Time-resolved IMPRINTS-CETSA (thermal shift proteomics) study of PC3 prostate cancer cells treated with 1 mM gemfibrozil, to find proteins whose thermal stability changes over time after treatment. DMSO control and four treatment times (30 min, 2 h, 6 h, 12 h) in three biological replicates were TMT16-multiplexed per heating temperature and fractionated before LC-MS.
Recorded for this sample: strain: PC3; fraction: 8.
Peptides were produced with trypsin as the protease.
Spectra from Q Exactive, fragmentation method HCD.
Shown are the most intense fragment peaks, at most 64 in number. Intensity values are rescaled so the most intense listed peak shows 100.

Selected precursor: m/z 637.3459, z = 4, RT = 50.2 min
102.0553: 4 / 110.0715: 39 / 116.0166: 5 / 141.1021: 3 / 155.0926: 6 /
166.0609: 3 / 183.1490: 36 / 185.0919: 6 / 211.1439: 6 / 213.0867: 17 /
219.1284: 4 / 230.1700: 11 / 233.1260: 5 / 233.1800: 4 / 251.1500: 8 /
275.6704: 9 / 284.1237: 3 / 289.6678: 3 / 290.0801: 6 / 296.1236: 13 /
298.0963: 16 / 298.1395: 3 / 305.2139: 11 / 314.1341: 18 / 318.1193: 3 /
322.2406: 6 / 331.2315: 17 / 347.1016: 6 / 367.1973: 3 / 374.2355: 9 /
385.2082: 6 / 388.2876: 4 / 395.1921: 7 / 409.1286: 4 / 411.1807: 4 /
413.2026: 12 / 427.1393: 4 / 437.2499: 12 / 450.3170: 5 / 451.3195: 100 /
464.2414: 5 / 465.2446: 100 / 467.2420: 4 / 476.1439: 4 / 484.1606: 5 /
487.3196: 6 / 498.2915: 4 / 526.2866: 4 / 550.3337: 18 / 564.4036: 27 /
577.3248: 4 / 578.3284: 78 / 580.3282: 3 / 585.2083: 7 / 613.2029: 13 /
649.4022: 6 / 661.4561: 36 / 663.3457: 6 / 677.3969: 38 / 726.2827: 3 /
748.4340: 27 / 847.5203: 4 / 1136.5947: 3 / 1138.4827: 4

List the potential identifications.
(+304.21)-C(+57.02)IVAPDTVIHC(+57.02)EGEPIK(+304.21)
Match probability: 0.99

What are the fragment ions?
102.0553	E immonium
110.0715	H immonium
183.1490	internal-PI-CO
185.0919	internal-PD-CO
211.1439	internal-PI
213.0867	internal-PD
251.1500	internal-IH
284.1237	internal-APD
290.0801	internal-C(+57.02)E
296.1236	internal-PDT-H2O
298.0963	internal-HC(+57.02)
305.2139	cleaved tag
314.1341	internal-PDT
331.2315	y3++
347.1016	internal-C(+57.02)EG
409.1286	internal-HC(+57.02)E-H2O
411.1807	internal-IHC(+57.02)
413.2026	internal-PDTV
427.1393	internal-HC(+57.02)E
437.2499	a1
451.3195	y1
465.2446	b1
476.1439	internal-C(+57.02)EGE
484.1606	internal-HC(+57.02)EG
526.2866	internal-PDTVI
550.3337	a2
564.4036	y2
578.3284	b2
649.4022	a3
661.4561	y3
663.3457	internal-PDTVIH
677.3969	b3
748.4340	b4
847.5203	y5
1136.5947	y7

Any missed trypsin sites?
No site was missed.

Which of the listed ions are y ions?
y1, y2, y3, y5 and y7.